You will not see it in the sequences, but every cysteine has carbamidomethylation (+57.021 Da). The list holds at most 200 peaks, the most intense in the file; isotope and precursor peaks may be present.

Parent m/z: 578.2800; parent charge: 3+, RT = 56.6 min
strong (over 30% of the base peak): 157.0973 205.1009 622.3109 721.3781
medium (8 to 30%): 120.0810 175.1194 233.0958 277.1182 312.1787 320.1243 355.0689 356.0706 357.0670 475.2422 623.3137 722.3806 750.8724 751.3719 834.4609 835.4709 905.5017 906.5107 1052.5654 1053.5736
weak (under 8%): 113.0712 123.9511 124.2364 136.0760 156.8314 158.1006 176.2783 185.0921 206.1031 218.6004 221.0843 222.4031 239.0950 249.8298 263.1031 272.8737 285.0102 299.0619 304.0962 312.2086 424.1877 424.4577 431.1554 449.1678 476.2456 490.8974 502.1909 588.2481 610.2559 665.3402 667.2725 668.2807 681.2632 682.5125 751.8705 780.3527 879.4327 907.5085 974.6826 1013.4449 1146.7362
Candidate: TMGDFEFALVFYHR (confidence 90%)
Modifications: none
Molecular formula: C82H113N19O21S
Explained intensity: 66%
Bonds covered: 9 of 13
Source protein: Outer dynein arm-docking complex subunit 4 (ODAD4, Q96NG3)
Protein positions: 93-106
Taxon: Homo sapiens
Peak assignments: [(175.1194, "y1"), (312.1787, "y2"), (475.2422, "y3"), (622.3109, "y4"), (721.3781, "y5"), (834.4609, "y6"), (905.5017, "y7"), (1052.5654, "y8"), (750.8724, "y12++"), (233.0958, "b2"), (205.1009, "a2"), (263.1031, "internal-DF"), (277.1182, "internal-FE"), (304.0962, "internal-MGD"), (320.1243, "internal-GDF"), (424.1877, "internal-FEF"), (449.1678, "internal-GDFE"), (120.0810, "imm(F)"), (136.0760, "imm(Y)"), (206.1031, "a2 13C"), (476.2456, "y3 13C"), (623.3137, "y4 13C"), (722.3806, "y5 13C"), (751.3719, "y12++ 13C"), (751.8705, "y12++ 13C2"), (835.4709, "y6 13C"), (906.5107, "y7 13C"), (907.5085, "y7 13C2"), (1053.5736, "y8 13C")]

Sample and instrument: The sample under study is from Homo sapiens. How were the ions fragmented? By HCD.